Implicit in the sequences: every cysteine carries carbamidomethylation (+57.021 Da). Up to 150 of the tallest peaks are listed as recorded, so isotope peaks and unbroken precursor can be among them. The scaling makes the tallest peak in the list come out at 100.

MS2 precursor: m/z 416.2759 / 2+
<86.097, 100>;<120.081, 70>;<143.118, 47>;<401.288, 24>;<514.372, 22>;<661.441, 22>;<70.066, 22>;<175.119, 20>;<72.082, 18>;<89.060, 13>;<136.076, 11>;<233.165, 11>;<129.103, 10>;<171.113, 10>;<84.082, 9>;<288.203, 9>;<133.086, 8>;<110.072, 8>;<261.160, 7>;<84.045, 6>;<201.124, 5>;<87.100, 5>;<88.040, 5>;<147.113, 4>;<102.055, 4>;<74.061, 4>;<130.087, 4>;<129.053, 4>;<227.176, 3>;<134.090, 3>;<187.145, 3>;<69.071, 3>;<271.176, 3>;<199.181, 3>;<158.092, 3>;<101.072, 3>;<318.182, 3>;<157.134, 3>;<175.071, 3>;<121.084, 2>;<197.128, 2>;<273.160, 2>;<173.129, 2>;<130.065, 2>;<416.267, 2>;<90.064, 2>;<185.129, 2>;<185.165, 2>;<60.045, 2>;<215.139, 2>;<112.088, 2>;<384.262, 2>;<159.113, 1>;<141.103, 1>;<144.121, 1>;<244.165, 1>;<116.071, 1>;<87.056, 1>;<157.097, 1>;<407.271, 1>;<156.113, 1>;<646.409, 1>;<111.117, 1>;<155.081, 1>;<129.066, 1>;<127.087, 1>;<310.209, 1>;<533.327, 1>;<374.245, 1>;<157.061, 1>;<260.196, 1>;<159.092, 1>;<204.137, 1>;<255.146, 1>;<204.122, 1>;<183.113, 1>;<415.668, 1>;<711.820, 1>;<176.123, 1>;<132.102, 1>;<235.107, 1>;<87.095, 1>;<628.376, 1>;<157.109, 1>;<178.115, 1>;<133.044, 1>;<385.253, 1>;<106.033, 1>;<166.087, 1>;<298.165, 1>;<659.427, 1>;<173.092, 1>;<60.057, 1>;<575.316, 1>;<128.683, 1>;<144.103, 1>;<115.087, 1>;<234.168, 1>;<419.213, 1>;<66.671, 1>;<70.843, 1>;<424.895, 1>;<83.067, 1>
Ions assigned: [(175.119, "y1"), (288.203, "y2"), (401.288, "y3"), (514.372, "y4"), (661.441, "y5"), (171.113, "b2"), (318.182, "b3"), (157.109, "y1-H2O"), (158.092, "y1-NH3"), (271.176, "y2-NH3"), (384.262, "y3-NH3"), (143.118, "a2"), (407.271, "p-H2O++"), (199.181, "internal LL-CO"), (227.176, "internal LL"), (233.165, "internal LF-CO"), (261.160, "internal LF"), (374.245, "internal LFL"), (86.097, "L/I immonium"), (112.088, "R-NH3 immonium"), (120.081, "F immonium"), (87.100, "L/I immonium 13C"), (121.084, "F immonium 13C"), (144.121, "a2 13C"), (176.123, "y1 13C"), (234.168, "internal LF-CO 13C")]
Ranked matches: {"GLFLLLR": 0.98}
Modified residues: none | Theoretical neutral mass: 830.5378 Da | Mass error: -0.7 ppm | Share of listed intensity explained: 65% | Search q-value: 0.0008 | Residues whose order the peaks leave open: G1-L2

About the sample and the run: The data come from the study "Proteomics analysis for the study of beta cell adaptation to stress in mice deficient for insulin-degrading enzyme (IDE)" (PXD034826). The sample originates from Mus musculus. Experimental condition: strain: NOD; material: pancreatic islets. Proteolysis: trypsin. Tandem mass spectra were obtained on timsTOF. Note that fragments of known charge are reported as if singly charged.